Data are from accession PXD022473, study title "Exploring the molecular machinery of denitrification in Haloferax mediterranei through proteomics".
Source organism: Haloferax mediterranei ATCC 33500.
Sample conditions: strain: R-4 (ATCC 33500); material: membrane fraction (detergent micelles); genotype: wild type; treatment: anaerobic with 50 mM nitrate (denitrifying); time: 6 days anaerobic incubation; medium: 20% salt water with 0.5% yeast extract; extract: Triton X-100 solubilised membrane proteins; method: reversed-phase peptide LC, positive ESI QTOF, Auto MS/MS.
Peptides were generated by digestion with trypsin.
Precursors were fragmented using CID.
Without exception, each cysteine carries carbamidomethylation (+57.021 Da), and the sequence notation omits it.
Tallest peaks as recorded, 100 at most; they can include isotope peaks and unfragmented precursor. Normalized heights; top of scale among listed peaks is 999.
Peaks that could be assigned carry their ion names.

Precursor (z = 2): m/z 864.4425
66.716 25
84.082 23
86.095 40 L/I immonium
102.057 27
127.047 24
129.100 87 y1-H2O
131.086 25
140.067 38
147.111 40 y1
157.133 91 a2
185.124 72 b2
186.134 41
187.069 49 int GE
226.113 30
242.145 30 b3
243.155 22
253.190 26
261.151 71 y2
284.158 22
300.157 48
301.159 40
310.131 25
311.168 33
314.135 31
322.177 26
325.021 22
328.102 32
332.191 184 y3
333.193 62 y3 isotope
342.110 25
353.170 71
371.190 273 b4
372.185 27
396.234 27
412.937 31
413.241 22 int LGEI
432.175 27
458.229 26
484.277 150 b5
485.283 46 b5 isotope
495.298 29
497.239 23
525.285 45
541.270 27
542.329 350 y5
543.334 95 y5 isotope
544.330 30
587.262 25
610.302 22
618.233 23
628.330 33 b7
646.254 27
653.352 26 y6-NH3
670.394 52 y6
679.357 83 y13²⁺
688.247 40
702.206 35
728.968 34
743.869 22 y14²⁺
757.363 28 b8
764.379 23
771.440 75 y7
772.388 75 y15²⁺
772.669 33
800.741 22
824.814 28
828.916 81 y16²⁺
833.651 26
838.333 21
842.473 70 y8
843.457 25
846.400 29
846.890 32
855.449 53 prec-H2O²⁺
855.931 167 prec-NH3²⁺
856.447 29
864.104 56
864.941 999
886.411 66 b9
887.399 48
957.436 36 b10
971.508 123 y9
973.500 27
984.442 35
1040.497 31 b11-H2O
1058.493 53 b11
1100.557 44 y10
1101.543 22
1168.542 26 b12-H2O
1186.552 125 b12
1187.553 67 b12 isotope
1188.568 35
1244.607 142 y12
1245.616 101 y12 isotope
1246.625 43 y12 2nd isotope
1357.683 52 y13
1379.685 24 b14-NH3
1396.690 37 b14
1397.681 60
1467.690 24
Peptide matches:
* ALGEIGSEEATQPIANK: high, 99%
Modifications: none
Chemical formula: C73H122N20O28
Precursor mass error: -1.9 ppm
Share of listed intensity explained: 55%
Backbone bonds with an ion: 14 of 16
Organism: Haloferax mediterranei
Neutral mass: 1726.870 Da
Order not fixed by the main ion series: G6-S7, P13-I14